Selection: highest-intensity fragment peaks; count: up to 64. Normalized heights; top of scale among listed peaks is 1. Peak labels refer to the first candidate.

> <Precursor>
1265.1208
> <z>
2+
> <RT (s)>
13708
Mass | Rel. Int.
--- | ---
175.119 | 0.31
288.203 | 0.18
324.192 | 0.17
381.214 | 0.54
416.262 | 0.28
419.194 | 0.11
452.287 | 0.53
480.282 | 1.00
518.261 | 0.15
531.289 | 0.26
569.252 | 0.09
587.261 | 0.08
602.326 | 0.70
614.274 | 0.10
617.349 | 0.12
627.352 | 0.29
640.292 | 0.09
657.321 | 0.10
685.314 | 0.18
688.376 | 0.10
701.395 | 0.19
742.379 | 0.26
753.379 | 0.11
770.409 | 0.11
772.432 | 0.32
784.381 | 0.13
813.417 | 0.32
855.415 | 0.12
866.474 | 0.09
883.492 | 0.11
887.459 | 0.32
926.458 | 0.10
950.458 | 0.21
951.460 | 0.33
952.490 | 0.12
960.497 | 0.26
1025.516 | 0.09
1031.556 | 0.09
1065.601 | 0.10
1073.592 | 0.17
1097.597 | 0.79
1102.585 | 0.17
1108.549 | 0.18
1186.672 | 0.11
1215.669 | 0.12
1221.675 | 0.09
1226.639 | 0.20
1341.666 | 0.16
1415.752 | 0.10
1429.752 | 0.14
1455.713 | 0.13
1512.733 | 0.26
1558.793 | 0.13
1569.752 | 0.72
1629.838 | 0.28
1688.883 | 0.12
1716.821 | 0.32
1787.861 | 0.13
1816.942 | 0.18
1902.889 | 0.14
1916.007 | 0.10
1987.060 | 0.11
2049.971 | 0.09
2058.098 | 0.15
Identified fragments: {"175.12": "y_1", "288.20": "y_2", "416.26": "y_3", "531.29": "y_4", "602.33": "y_5", "701.40": "y_6", "772.43": "y_7", "887.46": "y_8", "1097.60": "y_10", "1226.64": "y_11", "1341.67": "y_12", "1455.71": "y_13", "1512.73": "y_14", "1569.75": "y_15", "1716.82": "y_16", "1787.86": "y_17", "1902.89": "y_18", "2049.97": "y_19", "324.19": "b_3", "381.21": "b_4", "480.28": "b_5", "627.35": "b_6", "742.38": "b_7", "813.42": "b_8", "452.29": "a_5", "419.19": "internal GVFD"}
Possible identities:
- (pyro)-QLVGVFDAFGGNDEPIDAVADQLR (0.99)
Calculated monoisotopic mass: 2528.2183 Da; Matched intensity: 63%; Backbone bonds with an ion: 20 of 23; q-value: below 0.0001; Measured neutral mass: 2528.227 Da; Stretches of unproven order: Q1-V3, P15-I16

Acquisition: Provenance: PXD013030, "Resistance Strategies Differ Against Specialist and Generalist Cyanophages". Sample details: organism: Synechococcus; treatment: cyanophage infection. Proteolysis was carried out with trypsin. Acquisition details: instrument Q Exactive, fragmentation HCD.